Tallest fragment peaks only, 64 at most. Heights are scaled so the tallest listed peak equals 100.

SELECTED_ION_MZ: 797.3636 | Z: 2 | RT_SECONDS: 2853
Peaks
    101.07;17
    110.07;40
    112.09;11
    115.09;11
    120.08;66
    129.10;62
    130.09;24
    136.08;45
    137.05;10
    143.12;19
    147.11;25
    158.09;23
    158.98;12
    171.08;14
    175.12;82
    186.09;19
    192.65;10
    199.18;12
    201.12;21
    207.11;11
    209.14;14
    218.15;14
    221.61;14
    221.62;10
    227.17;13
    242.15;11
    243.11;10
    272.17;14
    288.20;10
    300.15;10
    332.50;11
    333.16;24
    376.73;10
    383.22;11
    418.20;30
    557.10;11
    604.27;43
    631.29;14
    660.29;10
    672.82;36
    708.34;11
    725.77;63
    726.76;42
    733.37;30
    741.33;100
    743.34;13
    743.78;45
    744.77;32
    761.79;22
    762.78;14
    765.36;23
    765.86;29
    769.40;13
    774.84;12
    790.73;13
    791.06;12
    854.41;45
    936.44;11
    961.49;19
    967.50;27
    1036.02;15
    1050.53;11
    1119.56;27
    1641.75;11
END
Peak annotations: y1 +R 175.12, y3 +QD 418.20, y5 +AD 604.27, y6 +H 741.33, y7 +I 854.41, y8 +L 967.50, y10^2+ +M[+15.9949]M[+15.9949] 631.29, b2 +NA 186.09, b3 +F 333.16, y9-64 1050.53, a2 158.09, precursor-64^2+ 765.36, immonium Q 101.07, immonium H 110.07, immonium R-17 112.09, immonium F 120.08, precursor-64^2+ isotope 765.86
Putative peptide: NAFM[+15.9949]M[+15.9949]LIHADQDR (99%)
Modified residues: oxidation on M4 and oxidation on M5
Molecular formula: C66H104N20O22S2
Error: +3.2 ppm
Intensity explained: 40%
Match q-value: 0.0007
Taxon: Homo sapiens
Order not fixed by the main ion series: N1-A2, A9-D10, Q11-D12

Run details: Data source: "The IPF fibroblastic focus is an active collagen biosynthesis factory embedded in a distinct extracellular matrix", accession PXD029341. Sampled organism(s): Homo sapiens. Laser capture microdissection coupled proteomics of lung tissue regions from idiopathic pulmonary fibrosis (IPF) specimens: fibroblastic focus, mature scar and adjacent alveoli, compared with alveoli from non-fibrotic controls. The study asks how protein composition differs between these spatial regions. Experimental condition: material: lung tissue, laser capture microdissected; clinical group: non-fibrotic control. Protease for the digest: trypsin. MS/MS on Q Exactive HF, fragmentation by HCD.